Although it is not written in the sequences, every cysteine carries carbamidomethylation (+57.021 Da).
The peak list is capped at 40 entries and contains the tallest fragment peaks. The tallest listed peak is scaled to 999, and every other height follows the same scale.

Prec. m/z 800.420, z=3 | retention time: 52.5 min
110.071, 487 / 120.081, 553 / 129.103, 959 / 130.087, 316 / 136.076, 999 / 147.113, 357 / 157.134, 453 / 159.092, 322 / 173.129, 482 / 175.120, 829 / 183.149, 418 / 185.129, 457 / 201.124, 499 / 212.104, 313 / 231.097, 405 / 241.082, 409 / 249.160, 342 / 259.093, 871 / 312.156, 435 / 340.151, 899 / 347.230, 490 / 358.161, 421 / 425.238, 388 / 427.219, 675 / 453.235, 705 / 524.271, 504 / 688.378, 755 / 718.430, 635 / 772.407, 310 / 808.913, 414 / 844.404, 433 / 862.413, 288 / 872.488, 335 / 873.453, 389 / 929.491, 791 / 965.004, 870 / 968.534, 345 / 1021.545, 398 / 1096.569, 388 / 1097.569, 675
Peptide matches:
#1 EEVLALQAEVAQREEELN[+0.9840]SLK, probability 0.70
#2 EEVLALQAEVAQ[+0.9840]REEELNSLK, probability 0.20
Too few site-determining ions to place the modification firmly.
Protein match: Adenylyltransferase and sulfurtransferase MOCS3 (MOCS3, O95396); Protein's organism: Homo sapiens; Neutral mass: 2398.238 Da
Annotated peaks under the best match:
147.113 y1
347.230 y3
808.913 y14++
929.491 y16++
965.004 y17++
1021.545 y18++
259.093 b2
358.161 b3
129.103 y1-H2O
130.087 y1-NH3
241.082 b2-H2O
340.151 b3-H2O
453.235 b4-H2O
524.271 b5-H2O
231.097 a2

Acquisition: Material from Homo sapiens was analysed. Protein cleavage by trypsin. Fragmentation: HCD.